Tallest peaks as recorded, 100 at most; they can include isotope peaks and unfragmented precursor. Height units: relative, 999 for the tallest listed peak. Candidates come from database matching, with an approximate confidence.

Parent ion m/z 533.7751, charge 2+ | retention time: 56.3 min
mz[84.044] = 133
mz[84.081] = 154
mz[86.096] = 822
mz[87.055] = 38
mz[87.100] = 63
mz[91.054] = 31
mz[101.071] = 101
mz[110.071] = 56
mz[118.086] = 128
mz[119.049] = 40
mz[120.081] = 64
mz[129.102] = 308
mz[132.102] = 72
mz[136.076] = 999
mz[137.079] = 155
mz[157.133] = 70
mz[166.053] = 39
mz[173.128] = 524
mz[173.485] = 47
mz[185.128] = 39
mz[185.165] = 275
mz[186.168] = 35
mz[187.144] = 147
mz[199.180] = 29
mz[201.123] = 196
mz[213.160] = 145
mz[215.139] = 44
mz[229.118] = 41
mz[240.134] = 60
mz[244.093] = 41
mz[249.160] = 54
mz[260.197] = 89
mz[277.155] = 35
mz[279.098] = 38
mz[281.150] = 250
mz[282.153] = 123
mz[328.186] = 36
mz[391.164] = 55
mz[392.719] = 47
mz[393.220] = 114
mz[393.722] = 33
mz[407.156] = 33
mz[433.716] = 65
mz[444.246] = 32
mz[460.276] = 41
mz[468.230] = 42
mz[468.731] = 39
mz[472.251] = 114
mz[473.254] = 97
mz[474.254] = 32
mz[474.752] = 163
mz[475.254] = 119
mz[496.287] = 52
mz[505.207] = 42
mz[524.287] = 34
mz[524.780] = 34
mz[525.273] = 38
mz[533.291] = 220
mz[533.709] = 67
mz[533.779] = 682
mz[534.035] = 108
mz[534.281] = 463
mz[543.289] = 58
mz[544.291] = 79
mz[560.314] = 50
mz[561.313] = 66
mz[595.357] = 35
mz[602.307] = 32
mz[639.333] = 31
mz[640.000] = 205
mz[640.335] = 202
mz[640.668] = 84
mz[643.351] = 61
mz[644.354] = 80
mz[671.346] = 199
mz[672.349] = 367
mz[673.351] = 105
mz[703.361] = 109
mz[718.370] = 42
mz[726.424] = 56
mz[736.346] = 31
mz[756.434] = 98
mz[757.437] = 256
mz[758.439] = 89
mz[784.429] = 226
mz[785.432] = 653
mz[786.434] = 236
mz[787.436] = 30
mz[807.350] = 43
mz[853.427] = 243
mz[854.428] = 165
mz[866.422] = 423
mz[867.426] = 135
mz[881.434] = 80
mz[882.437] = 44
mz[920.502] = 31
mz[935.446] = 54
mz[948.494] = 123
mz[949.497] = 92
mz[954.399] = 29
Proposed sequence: SLYDQAEKL - high
Theoretical neutral mass: 1065.5342 Da
Explained intensity: 32%
Cleavages seen: 5 of 8
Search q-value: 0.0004
Organism: Homo sapiens
Order taken from the database: S1-L2, D4-Q5, A6-E7
What each peak is:
84.044 imm(E-H2O)
84.081 imm(K-NH3)
86.096 imm(L/I)
87.100 imm(L/I) isotope
101.071 imm(Q)
132.102 y1
136.076 imm(Y)
137.079 imm(Y) isotope
173.128 a2
201.123 b2
260.197 y2
407.156 internal YDQ
433.716 y7++
460.276 y4
468.230 b8++
468.731 b8++ isotope
703.361 y6
807.350 b7
866.422 y7
867.426 y7 isotope
935.446 b8
Looks chimeric with: RLSDAQIYV (2+, m/z 532.79): y1 118.086, y2 281.150, b4 472.251, b5 543.289, b6 671.346, b7 784.429

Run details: Taxon: Homo sapiens. Sample conditions: run type: fraction series; strain: SK-N-MC expressing HLA-A*02:01; material: cells; health: Ewing sarcoma; treatment: interferon gamma; dose: 100 IU/mL; time: 24 h; extract: HLA class I peptides (bb7.2 immunoprecipitation); fraction: 8. Measurement was carried out with no protease digestion. MS instrument: Orbitrap Fusion | fragmentation: HCD.